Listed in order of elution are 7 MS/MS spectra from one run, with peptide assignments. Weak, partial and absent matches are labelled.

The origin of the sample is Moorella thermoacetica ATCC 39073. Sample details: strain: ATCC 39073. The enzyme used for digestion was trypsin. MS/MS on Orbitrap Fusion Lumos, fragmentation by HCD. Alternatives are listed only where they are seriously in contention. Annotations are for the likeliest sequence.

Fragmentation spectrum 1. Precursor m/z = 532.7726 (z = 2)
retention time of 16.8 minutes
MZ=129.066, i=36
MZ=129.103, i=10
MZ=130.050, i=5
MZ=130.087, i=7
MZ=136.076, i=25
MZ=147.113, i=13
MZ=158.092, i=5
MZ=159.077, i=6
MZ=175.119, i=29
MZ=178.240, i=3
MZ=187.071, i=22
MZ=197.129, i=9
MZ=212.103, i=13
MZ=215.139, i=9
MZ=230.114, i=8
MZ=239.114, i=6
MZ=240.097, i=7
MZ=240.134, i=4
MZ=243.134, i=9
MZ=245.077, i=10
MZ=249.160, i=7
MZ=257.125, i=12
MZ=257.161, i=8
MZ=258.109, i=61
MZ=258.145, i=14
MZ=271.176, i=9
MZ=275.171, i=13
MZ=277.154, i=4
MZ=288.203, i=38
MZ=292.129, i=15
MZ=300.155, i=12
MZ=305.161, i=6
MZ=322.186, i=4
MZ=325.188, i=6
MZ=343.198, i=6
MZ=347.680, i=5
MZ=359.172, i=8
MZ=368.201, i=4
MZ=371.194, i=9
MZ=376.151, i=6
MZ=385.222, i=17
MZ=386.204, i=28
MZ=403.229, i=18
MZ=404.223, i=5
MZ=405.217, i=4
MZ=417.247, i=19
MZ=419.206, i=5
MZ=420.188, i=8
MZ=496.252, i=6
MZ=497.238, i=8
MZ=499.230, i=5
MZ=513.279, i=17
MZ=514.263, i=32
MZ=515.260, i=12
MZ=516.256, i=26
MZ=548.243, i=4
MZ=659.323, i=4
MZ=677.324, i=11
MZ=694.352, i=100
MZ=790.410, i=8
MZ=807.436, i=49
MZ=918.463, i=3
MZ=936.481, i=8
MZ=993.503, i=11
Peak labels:
mz,ion
694.352,y5
258.109,b3
807.436,y6
129.066,b2
514.263,y4-NH3
386.204,y3-NH3
136.076,Y immonium
187.071,internal GE
403.229,y3
385.222,y3-H2O
513.279,y4-H2O
292.129,internal YQ
258.145,y2-NH3
147.113,y1
275.171,y2
257.125,internal QQ
300.155,internal GEL
677.324,y5-NH3
993.503,y8
129.103,y1-H2O
371.194,b4
215.139,internal EL-CO
243.134,internal EL
257.161,y2-H2O
230.114,a3
790.410,y6-NH3
936.481,y7
420.188,internal YQQ
240.097,b3-H2O
249.160,internal LY-CO
130.087,y1-NH3
343.198,a4
159.077,internal GE-CO
347.680,y5²⁺
404.223,y6²⁺
405.217,internal LYQ
277.154,internal LY
548.243,internal YQQQ
918.463,y7-H2O
Candidate sequences:
#1 AGELYQQQK, probability 99%
Backbone bonds with an ion: 7 of 8

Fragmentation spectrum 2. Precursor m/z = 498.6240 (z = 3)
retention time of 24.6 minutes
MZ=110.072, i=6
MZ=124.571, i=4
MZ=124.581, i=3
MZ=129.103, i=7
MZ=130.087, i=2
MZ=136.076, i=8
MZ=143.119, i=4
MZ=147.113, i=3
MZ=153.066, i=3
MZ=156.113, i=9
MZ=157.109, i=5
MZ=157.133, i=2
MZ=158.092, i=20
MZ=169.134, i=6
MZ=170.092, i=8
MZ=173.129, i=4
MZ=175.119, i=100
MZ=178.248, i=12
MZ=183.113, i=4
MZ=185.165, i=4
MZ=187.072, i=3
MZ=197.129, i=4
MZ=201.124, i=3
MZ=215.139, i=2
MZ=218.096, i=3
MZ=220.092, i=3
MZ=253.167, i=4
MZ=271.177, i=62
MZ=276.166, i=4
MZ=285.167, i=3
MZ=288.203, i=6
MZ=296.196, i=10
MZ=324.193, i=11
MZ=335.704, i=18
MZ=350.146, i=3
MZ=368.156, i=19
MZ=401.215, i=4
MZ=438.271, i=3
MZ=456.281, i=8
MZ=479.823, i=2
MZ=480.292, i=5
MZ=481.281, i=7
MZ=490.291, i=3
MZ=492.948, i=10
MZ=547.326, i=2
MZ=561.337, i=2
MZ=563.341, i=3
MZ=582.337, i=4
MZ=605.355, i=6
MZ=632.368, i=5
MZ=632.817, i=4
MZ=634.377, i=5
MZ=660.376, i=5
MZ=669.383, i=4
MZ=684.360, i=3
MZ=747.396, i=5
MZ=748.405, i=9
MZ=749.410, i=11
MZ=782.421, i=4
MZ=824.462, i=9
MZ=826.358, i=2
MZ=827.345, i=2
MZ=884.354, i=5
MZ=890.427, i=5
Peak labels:
mz,ion
175.119,y1
158.092,y1-NH3
335.704,y5²⁺
492.948,prec-NH3³⁺
824.462,b7
605.355,y10²⁺
660.376,b11²⁺
157.109,y1-H2O
782.421,y6-NH3
669.383,y11²⁺
401.215,y3
582.337,b5
285.167,b2
547.326,b9²⁺
Candidate sequences:
#1 RQPVTIELRPER, probability 99%
Backbone bonds with an ion: 6 of 11

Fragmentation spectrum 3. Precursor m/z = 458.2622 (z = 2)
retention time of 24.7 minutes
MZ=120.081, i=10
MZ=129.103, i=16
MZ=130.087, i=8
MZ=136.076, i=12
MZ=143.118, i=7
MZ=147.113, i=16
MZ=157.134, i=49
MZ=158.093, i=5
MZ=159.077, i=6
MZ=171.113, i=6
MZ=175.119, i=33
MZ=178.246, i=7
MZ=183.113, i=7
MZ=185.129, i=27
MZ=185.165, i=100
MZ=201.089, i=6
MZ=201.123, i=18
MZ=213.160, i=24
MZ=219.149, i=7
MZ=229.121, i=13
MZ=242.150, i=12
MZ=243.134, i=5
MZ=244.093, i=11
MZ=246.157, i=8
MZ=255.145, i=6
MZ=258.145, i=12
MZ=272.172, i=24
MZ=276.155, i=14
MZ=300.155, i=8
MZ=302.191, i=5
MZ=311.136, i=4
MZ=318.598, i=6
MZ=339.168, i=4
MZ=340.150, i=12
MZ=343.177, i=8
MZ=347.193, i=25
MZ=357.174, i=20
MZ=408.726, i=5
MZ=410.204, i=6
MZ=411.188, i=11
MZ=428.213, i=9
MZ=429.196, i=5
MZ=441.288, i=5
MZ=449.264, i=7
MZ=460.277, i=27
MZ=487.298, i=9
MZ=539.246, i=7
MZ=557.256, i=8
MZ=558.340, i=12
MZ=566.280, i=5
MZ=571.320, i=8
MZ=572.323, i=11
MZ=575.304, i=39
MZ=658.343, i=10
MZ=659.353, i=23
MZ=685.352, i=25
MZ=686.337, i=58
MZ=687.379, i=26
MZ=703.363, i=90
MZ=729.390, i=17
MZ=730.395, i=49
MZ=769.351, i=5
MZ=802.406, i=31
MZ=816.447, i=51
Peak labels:
mz,ion
185.165,a2
703.363,y6
686.337,y6-NH3
816.447,y7
157.134,internal LA-CO
575.304,y5
185.129,internal LA
460.277,y4
685.352,y6-H2O
347.193,y3
213.160,b2
357.174,internal LQD
201.123,internal DL-CO
129.103,y1-H2O
147.113,y1
276.155,y2
229.121,internal DL
242.150,internal LQ
258.145,y2-H2O
244.093,internal QD
428.213,internal QDLA
130.087,y1-NH3
343.177,y6-H2O²⁺
300.155,internal DLA
201.089,internal AE
429.196,internal DLAE
408.726,y7²⁺
Candidate sequences:
#1 VLQDLAEK, probability 99%
Backbone bonds with an ion: 7 of 7

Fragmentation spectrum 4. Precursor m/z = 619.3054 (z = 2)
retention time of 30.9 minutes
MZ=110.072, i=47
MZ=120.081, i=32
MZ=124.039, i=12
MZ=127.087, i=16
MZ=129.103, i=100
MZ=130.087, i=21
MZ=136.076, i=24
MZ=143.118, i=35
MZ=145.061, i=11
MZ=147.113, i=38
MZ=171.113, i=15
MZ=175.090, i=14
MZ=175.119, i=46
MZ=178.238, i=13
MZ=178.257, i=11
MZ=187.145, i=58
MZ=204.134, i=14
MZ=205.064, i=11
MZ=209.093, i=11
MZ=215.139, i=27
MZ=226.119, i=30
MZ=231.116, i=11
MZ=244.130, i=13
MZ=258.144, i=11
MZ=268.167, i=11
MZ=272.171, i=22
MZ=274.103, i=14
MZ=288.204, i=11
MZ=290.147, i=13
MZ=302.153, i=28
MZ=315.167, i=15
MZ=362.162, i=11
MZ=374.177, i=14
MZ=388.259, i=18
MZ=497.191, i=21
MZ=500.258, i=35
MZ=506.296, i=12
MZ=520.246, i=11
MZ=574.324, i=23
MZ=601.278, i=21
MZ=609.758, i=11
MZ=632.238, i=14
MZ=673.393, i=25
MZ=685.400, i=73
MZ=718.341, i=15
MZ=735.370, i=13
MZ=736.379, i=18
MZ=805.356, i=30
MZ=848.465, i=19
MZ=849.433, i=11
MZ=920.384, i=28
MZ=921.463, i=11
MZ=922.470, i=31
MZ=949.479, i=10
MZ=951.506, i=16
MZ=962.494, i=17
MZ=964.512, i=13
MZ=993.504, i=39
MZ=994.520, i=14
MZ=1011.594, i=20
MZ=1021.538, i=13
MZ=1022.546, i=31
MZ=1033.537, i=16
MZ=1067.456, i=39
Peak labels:
mz,ion
685.400,y7
175.119,y1
136.076,Y immonium
848.465,y8
1033.537,y10
205.064,b2
Candidate sequences:
#1 GM(+15.99)ANYPAAAISR, probability 90%
Backbone bonds with an ion: 4 of 11

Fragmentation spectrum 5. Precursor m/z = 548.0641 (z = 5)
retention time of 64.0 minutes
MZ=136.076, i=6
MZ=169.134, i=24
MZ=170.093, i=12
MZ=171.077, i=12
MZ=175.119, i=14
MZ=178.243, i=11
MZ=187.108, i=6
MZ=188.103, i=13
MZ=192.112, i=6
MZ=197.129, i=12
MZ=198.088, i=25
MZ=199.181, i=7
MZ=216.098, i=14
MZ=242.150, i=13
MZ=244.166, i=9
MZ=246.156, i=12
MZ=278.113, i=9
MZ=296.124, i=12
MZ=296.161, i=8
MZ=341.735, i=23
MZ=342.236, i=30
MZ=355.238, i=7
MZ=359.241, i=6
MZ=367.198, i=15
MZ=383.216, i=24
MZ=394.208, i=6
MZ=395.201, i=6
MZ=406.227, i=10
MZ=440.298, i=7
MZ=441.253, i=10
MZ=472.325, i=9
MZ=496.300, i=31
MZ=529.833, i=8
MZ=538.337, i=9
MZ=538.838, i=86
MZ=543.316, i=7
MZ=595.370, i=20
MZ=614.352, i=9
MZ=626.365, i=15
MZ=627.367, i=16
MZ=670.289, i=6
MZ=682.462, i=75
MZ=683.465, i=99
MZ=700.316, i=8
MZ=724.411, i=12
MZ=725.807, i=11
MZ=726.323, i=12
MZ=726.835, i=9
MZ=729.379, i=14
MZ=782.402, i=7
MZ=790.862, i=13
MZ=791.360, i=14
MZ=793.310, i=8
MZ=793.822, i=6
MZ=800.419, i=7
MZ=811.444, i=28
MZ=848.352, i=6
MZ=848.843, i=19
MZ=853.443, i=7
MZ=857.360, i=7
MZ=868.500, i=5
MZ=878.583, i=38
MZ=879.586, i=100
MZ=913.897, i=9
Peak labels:
mz,ion
496.300,y4
811.444,y7
383.216,y3
595.370,y5
791.360,b13²⁺ iso1
175.119,y1
242.150,b2
790.862,b13²⁺
724.411,y6
246.156,y2
406.227,y7²⁺
913.897,b15²⁺
192.112,y3²⁺
136.076,Y immonium
Candidate sequences:
#1 IQYSHYGRPDYAEMDVSEVIHAR, probability 90%
Backbone bonds with an ion: 10 of 22
Looks chimeric with: QSPVPLLIAR [z=2] - b2 216.098, y3 359.241, y4 472.325, y6 682.462, y8 878.583

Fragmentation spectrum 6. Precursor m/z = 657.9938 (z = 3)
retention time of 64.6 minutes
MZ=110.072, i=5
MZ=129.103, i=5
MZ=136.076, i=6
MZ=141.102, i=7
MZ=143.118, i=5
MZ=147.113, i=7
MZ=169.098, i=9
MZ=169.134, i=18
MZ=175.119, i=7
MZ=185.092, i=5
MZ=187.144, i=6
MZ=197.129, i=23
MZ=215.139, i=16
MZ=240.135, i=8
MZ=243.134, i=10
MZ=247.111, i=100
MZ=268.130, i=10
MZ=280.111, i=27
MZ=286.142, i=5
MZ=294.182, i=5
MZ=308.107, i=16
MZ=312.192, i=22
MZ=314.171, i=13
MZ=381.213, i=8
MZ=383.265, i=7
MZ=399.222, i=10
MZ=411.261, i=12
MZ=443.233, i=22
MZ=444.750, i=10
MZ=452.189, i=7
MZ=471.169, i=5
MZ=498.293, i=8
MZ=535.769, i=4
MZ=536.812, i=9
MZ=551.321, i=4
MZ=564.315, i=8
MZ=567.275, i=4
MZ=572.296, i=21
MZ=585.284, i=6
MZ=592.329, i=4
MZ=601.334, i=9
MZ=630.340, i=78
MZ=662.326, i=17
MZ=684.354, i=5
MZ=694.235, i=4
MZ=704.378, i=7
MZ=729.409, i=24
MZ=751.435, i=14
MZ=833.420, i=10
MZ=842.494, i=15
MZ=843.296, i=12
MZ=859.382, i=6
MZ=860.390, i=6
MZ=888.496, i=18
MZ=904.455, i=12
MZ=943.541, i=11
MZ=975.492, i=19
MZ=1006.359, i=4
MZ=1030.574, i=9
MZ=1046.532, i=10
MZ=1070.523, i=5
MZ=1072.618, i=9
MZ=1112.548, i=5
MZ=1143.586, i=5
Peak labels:
mz,ion
662.326,b7
452.189,b5
147.113,y1
136.076,Y immonium
110.072,H immonium
129.103,y1-H2O
1112.548,y10
Candidate sequences:
#1 AAGHDPLPTDSDTYLSLAK, probability 60%
Looks chimeric with: ADPSTLVPGMAVR [z=2] - y1 175.119, b6 585.284, y6 630.340, b7 684.354, y7 729.409, y8 842.494, y9 943.541, y10 1030.574

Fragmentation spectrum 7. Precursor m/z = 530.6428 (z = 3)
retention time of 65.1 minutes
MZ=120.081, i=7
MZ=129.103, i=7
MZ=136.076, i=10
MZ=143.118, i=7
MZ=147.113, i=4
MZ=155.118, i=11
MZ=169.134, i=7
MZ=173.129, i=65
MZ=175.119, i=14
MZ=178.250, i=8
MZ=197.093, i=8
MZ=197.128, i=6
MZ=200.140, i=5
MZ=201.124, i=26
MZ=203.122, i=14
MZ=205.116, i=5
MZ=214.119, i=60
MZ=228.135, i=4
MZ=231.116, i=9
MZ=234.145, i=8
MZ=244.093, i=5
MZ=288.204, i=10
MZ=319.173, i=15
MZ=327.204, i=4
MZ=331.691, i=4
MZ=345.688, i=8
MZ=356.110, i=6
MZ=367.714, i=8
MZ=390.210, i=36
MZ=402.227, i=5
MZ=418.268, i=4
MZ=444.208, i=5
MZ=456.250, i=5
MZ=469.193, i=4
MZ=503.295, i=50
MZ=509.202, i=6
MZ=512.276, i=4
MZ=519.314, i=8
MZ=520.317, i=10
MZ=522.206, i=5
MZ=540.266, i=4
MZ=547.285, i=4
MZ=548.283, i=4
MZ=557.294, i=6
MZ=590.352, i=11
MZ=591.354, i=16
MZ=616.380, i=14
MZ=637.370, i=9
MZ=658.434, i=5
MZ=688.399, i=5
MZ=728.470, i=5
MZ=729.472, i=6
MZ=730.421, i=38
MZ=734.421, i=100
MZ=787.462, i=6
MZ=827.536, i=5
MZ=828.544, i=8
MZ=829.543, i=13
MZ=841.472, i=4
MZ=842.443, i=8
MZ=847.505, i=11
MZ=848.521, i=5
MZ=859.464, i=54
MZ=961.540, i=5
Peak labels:
mz,ion
175.119,y1
288.204,y2
345.688,b6²⁺
519.314,y9²⁺
787.462,y7
688.399,y6
402.227,b7²⁺
456.250,b4
Candidate sequences:
#1 RGELPHLVTLADIR, probability 90%
Backbone bonds with an ion: 7 of 13